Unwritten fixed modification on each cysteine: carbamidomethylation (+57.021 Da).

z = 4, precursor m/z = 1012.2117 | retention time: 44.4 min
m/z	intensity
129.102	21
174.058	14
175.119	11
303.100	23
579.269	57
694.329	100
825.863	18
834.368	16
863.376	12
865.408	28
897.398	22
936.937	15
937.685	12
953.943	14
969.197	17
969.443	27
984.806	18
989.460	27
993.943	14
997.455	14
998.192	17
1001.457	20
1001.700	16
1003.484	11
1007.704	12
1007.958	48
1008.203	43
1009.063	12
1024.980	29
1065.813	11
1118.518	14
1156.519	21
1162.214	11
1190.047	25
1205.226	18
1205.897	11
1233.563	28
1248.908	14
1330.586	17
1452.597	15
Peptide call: (ac)-MEMEKEFEQIDKSGSWAAIYQDIRHEASDFPCR (90%)
Molecular formula: C175H261N47O58S3
Theoretical neutral mass: 4044.8081 Da
Precursor error: +2.4 ppm
Bonds covered: 12 of 32
From protein: Tyrosine-protein phosphatase non-receptor type 1 (PTPN1, P18031)
Organism: Homo sapiens
Order not fixed by the main ion series: M3-D11, G14-W16, Y20-D22, I23-D29, F30-C32
Annotated peaks:
129.102	21	unassigned
174.058	14	b1+
175.119	11	y1+
303.100	23	b2+
579.269	57	y4+
694.329	100	y11++
825.863	18	unassigned
834.368	16	b13++
863.376	12	unassigned
865.408	28	y22+++
897.398	22	y14++
936.937	15	unassigned
937.685	12	unassigned
953.943	14	y15++
969.197	17	unassigned
969.443	27	unassigned
984.806	18	unassigned
989.460	27	y16++
993.943	14	unassigned
997.455	14	unassigned
998.192	17	unassigned
1001.457	20	unassigned
1001.700	16	unassigned
1003.484	11	unassigned
1007.704	12	prec-H2O++++
1007.958	48	prec-NH3++++
1008.203	43	prec-NH3++++ 13C
1009.063	12	unassigned
1024.980	29	y17++
1065.813	11	unassigned
1118.518	14	unassigned
1156.519	21	b29+++
1162.214	11	unassigned
1190.047	25	y20++
1205.226	18	unassigned
1205.897	11	unassigned
1233.563	28	y21++
1248.908	14	unassigned
1330.586	17	unassigned
1452.597	15	b11+

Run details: Taxon: Homo sapiens. Experimental condition: clinical group: histologically normal; time: fetal; material: ovary; extract: basic reversed-phase peptide fractionation; method: basic reversed-phase fractionation, LTQ Orbitrap Velos; fraction: 23. The protein sample was treated with trypsin for digestion. Tandem mass spectra were obtained by HCD.